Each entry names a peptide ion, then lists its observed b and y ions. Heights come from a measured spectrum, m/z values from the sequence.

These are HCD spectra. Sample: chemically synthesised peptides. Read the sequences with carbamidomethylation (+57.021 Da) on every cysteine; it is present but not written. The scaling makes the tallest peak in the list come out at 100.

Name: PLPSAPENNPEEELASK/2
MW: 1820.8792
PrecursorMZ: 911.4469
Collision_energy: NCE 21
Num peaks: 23
147.11 1 y1
211.14 4 b2
234.14 1 y2
305.18 1 y3
395.23 1 b4
418.27 1 y4
466.27 11 b5
547.31 1 y5
563.32 1 b6
678.82 2 y12^2
714.34 1 y13^2
806.38 100 y15^2
862.92 3 y16^2
902.45 9 y8
920.45 1 b9
1016.49 1 y9
1130.53 1 y10
1356.63 18 y12
1404.63 1 b13
1427.66 1 y13
1514.70 1 y14
1588.75 1 b15
1611.75 3 y15

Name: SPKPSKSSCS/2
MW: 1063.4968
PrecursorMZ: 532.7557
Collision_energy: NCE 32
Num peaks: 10
106.05 5 y1
185.09 25 b2
266.08 12 y2
313.19 23 b3
440.71 19 y8^2
480.23 7 b9^2
489.24 12 y9^2
568.24 8 y5
752.32 100 y7
880.42 12 y8

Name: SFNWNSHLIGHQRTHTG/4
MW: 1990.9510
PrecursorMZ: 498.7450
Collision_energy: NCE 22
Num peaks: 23
177.09 2 y2
235.11 12 b2
314.15 1 y3
349.15 1 b3
418.71 1 y7^2
419.56 1 y11^3
437.19 1 b7^2
447.22 2 y8^2
448.57 1 y12^3
486.58 4 y13^3
503.76 2 y9^2
548.61 17 y14^3
560.30 2 y10^2
586.62 100 y15^3
605.96 1 b15^3
628.83 2 y11^2
635.65 8 y16^3
639.65 1 b16^3
672.35 4 y12^2
699.35 1 y6
729.37 12 y13^2
822.41 2 y14^2
893.43 1 y8

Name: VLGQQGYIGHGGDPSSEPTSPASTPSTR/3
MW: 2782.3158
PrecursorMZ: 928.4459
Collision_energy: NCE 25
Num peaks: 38
175.12 4 y1
213.16 31 b2
270.18 5 b3
398.24 12 b4
408.71 23 y8^2
452.23 16 y9^2
460.25 25 y4
526.30 12 b5
551.28 89 y11^2
561.30 10 y5
583.32 3 b6
615.80 3 y12^2
641.81 8 b13^2
648.33 13 y6
659.32 2 y13^2
719.37 10 y7
746.38 6 b7
751.36 23 y15^2
777.37 2 b16^2
816.42 100 y8
841.89 20 b17^2
859.47 6 b8
890.42 3 b18^2
903.45 31 y9
962.94 15 y20^2
984.46 4 b20^2
1004.50 17 y10
1019.48 9 y21^2
1053.55 3 b10
1101.55 99 y11
1129.52 18 y23^2
1230.60 6 y12
1282.62 23 b13
1286.09 12 y26^2
1317.63 7 y13
1404.66 3 y14
1501.71 11 y15
1682.78 16 b17

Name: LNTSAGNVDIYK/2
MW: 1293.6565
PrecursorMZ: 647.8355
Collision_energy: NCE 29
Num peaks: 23
147.11 12 y1
228.13 87 b2
310.18 30 y2
329.18 25 b3
416.21 3 b4
423.26 15 y3
440.23 1 y8^2
483.75 2 y9^2
487.25 3 b5
534.27 6 y10^2
538.29 22 y4
591.29 2 y11^2
637.36 11 y5
658.32 1 b7
751.40 12 y6
757.38 2 b8
808.42 87 y7
872.41 2 b9
879.46 84 y8
966.49 89 y9
985.49 1 b10
1067.54 100 y10
1181.58 15 y11

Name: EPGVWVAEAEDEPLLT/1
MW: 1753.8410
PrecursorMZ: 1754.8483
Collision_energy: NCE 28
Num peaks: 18
443.29 24 y4
569.27 7 b5
572.33 6 y5
668.34 21 b6
739.38 25 b7
868.42 23 b8
887.44 5 y8
939.46 34 b9
1016.48 5 y9
1068.50 27 b10
1087.52 11 y10
1183.53 31 b11
1186.58 3 y11
1312.57 100 b12
1372.66 7 y12
1409.62 6 b13
1522.71 13 b14
1635.79 27 b15

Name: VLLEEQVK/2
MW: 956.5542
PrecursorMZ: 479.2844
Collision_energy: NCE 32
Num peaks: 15
147.11 4 y1
213.16 45 b2
246.18 7 y2
326.24 2 b3
373.21 3 y6^2
374.24 8 y3
429.75 1 y7^2
455.29 1 b4
503.28 22 y4
584.33 1 b5
632.33 38 y5
712.39 1 b6
745.41 100 y6
811.46 1 b7
858.49 19 y7

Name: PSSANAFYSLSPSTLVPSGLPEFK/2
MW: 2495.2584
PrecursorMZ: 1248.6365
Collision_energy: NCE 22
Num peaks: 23
294.18 5 y2
343.16 2 b4
457.20 6 b5
520.28 39 y4
528.24 7 b6
675.31 11 b7
690.38 3 y6
838.37 13 b8
874.47 100 y8
925.41 7 b9
973.54 14 y9
1038.49 16 b10
1086.62 3 y10
1125.52 28 b11
1371.75 41 y13
1458.78 26 y14
1523.74 6 b15
1571.87 4 y15
1622.81 32 b16
1658.90 9 y16
1821.96 7 y17
1969.03 3 y18
1977.00 4 b20